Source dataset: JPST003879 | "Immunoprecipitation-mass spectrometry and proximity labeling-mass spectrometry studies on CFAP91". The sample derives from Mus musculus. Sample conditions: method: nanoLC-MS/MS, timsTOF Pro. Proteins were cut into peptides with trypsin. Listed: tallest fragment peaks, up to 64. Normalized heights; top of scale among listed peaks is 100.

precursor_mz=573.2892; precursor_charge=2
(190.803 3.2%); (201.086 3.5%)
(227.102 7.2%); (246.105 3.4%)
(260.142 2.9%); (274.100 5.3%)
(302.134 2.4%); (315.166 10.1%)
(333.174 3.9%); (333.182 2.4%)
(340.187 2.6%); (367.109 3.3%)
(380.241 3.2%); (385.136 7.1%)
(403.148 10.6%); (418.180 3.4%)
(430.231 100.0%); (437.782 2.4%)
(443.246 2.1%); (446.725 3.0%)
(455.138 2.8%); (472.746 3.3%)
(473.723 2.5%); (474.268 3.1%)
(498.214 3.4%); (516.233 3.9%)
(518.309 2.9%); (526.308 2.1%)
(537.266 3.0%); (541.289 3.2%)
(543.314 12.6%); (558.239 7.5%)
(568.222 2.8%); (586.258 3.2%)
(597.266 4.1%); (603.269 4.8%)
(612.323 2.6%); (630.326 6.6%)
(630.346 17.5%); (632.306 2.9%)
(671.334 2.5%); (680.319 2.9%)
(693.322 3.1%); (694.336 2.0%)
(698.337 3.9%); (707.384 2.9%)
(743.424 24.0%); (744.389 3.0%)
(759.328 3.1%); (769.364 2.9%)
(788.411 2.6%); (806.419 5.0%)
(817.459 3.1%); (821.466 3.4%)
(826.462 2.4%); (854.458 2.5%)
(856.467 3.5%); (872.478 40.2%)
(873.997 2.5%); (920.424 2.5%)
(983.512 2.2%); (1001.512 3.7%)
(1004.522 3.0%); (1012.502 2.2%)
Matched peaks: 333.17 = y3 +EGK; 430.23 = y4 +P; 543.31 = y5 +L; 630.35 = y6 +S; 743.42 = y7 +L; 872.48 = y8 +E; 1001.51 = y9 +E; 274.10 = b2 +[Carbamidomethyl]-SE; 403.15 = b3 +E; 516.23 = b4 +L; 603.27 = b5 +S; 315.17 = y3-H2O; 854.46 = y8-H2O; 983.51 = y9-H2O; 385.14 = b3-H2O; 498.21 = b4-H2O; 698.34 = b6-H2O; 246.11 = a2; 227.10 = internal PE; 340.19 = internal LPE
Top hit: [Carbamidomethyl]-SEELSLPEGK [55%]